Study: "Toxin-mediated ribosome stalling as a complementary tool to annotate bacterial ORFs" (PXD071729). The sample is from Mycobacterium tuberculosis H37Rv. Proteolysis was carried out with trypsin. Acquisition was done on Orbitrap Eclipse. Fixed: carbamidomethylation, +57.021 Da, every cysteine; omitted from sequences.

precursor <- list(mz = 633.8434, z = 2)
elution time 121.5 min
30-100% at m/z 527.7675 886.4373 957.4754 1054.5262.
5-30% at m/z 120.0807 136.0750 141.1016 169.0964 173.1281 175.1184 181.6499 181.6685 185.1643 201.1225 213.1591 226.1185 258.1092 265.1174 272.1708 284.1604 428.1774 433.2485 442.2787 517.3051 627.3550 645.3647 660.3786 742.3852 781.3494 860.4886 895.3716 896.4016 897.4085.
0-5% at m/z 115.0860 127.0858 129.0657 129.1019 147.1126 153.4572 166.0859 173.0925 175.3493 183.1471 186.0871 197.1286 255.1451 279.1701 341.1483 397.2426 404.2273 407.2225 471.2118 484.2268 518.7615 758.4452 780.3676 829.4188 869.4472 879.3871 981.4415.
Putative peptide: IVPAGSDGQGLPR
Match confidence: 0.99
Elemental formula: C54H91N17O18
Precursor error: -0.4 ppm
Explained intensity: 66%
Backbone bonds with an ion: 9 of 12
Source protein: Conserved protein (Rv1598c, O06592)
Location: 107-119
Precursor neutral mass: 1265.672 Da
Matched peaks: 527.77 (y11^2+), 886.44 (y9), 1054.53 (y11), 957.48 (y10), 185.16 (a2), 627.36 (y6), 141.10 (internal-PA-CO), 169.10 (internal-PA), 175.12 (y1), 272.17 (y2), 428.18 (internal-PAGSD), 742.39 (y7), 213.16 (b2), 226.12 (internal-PAG), 442.28 (y4), 255.15 (y2-NH3), 518.76 (y11-H2O^2+), 829.42 (y8), 197.13 (internal-VP), 129.07 (internal-AG), 186.09 (internal-GQ)